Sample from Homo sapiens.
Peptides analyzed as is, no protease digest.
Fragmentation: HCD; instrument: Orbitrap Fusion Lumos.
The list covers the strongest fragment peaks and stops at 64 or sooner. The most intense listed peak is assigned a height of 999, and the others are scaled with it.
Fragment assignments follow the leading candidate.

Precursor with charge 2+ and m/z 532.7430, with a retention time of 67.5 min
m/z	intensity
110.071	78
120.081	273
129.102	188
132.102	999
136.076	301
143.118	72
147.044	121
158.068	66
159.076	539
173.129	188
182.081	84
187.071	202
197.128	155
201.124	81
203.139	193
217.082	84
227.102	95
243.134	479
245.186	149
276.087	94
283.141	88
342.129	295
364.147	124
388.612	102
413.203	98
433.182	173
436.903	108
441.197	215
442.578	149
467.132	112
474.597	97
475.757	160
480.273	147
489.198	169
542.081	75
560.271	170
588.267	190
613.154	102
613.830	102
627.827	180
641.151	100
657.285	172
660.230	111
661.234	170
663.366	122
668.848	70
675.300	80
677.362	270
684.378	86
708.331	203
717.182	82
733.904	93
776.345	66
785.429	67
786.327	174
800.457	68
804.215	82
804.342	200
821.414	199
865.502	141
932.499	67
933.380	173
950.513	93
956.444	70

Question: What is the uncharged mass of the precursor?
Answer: The value is 1063.471 Da, the product of (m/z − 1.00728) and 2.

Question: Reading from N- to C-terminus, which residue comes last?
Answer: That is leucine or isoleucine (L/I).

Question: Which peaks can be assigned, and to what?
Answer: 132.10: y1 | 243.13: y2-H2O | 342.13: internal-PED | 120.08: F immonium | 441.20: internal-PEDV | 804.34: b7 | 588.27: b5 | 786.33: b7-H2O | 933.38: b8 | 657.29: b6-H2O | 560.27: a5 | 489.20: b4 | 675.30: b6 | 776.35: a7

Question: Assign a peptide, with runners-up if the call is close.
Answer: FPEDVSEEL
Est. probability: 98%
Also possible: none

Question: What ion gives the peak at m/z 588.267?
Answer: The ion at m/z 588.267 is b5, corresponding to the first 5 residues (FPEDV), charge 1+.

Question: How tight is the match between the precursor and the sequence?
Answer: The theoretical value, m/z 532.7428, yields a relative error of +0.4 ppm.

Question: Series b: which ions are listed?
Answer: b4, b5, b6, b7 and b8.

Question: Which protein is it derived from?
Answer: Radixin (RDX, P35241), residues 85 to 93.